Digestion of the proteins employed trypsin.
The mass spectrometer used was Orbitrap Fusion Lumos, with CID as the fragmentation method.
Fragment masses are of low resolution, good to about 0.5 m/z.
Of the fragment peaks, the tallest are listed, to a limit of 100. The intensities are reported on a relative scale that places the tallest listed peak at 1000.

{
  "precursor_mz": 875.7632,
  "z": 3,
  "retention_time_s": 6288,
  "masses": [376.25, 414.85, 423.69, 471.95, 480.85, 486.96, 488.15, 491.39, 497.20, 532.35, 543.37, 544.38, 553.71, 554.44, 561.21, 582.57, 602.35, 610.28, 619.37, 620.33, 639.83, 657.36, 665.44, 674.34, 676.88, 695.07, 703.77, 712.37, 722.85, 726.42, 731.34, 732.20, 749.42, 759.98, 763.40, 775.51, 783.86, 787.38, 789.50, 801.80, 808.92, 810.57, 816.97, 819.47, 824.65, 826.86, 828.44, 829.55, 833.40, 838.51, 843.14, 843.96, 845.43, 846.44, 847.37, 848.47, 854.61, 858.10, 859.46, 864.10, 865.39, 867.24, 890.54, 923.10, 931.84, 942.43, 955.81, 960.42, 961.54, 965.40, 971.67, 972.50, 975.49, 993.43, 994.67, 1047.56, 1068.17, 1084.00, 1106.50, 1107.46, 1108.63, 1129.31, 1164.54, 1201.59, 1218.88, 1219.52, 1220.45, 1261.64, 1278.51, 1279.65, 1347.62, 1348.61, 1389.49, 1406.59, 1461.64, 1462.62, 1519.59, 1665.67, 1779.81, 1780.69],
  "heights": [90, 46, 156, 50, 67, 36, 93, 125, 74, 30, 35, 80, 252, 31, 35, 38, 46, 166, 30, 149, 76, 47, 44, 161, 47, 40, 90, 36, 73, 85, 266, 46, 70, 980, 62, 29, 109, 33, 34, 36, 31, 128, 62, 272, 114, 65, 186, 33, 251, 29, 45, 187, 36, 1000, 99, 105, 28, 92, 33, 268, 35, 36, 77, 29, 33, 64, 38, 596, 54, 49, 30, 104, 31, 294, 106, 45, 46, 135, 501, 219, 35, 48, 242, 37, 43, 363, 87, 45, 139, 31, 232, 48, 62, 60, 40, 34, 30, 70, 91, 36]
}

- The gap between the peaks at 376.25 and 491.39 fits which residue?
  For a gap of 115.14, the match is aspartate (D), with residue mass 115.03.

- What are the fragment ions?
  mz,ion
376.25,y1 +K(+229.16)
491.39,y2 +D
620.33,y3 +E
749.42,y4 +E
846.44,y5 +P
423.69,y5++
960.42,y6 +N
480.85,y6++
1164.54,y8 +GF
1278.51,y9 +N
639.83,y9++
1406.59,y10 +Q
703.77,y10++
816.97,y12++ +IL
931.84,y14++ +TE
763.40,b4
993.43,b6 +TE
1106.50,b7 +I
553.71,b7++
1219.52,b8 +L
610.28,b8++
1347.62,b9 +Q
674.34,b9++
1461.64,b10 +N
759.98,b11++ +G
1665.67,b12 +F
833.40,b12++
1779.81,b13 +N
890.54,b13++
602.35,y3-H2O
828.44,y5-H2O
942.43,y6-H2O
975.49,b6-H2O
1201.59,b8-H2O
824.65,b12-H2O++
965.40,a6
731.34,b10++ or y4-H2O
829.55,y5-H2O iso1
961.54,y6 iso1
1220.45,b8 iso1
1279.65,y9 iso1
1348.61,b9 iso1
1462.62,b10 iso1
1780.69,b13 iso1

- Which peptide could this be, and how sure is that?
  #1 (+229.16)-M(+15.99)EEQTEILQNGFNPEEDK(+229.16) (prob. 0.99)

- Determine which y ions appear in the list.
  y1, y2, y3, y4, y5, y6, y8, y9, y10, y12 and y14.

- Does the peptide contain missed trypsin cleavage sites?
  No site was missed.

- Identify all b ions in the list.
  b4, b6, b7, b8, b9, b10, b11, b12 and b13.

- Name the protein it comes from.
  Nucleolar protein 11 (NOL11, Q9H8H0), residues 539 to 556.